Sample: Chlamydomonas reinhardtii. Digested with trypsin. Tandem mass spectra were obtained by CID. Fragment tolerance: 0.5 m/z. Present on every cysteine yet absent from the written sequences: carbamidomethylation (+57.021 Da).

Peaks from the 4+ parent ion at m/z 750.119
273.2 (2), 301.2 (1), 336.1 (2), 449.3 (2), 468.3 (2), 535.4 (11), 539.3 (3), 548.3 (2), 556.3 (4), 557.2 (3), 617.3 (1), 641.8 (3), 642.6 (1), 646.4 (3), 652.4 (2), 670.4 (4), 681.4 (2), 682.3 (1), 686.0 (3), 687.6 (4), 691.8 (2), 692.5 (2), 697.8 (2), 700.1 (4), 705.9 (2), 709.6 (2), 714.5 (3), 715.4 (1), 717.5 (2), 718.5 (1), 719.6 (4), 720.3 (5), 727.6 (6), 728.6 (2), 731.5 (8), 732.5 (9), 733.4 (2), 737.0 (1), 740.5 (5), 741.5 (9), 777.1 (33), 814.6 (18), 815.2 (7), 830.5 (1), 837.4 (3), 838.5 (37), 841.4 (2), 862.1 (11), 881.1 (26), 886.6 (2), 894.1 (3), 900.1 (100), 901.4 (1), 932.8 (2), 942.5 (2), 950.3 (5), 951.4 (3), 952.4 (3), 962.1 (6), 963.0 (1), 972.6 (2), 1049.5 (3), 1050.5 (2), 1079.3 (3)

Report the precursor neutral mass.
In daltons, 2996.447, from (m/z − 1.00728) × 4.

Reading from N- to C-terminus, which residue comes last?
Arginine [R].

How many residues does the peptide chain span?
31 residues.

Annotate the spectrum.
900.1 -> y27^3, 838.5 -> y24^3, 777.1 -> y22^3 or b18-NH3^2, 881.1 -> y26^3, 814.6 -> y23^3, 862.1 -> y25^3, 962.1 -> y18^2, 670.4 -> b9, 1079.3 -> y20^2, 539.3 -> b8-H2O, 652.4 -> b9-H2O

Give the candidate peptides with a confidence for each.
- SGGVGGAAIGNPHPVQGLQMGASTHVCPQGR (99%)

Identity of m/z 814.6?
Ion: y23^3. m/z: 814.6. Corresponds to the last 23 residues (IGNPHPVQGLQMGASTHVCPQGR), charge 3+.

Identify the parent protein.
Rab proteins geranylgeranyltransferase component A (CHLRE_10g425550v5, A0A2K3D9H1), residues 570 to 600.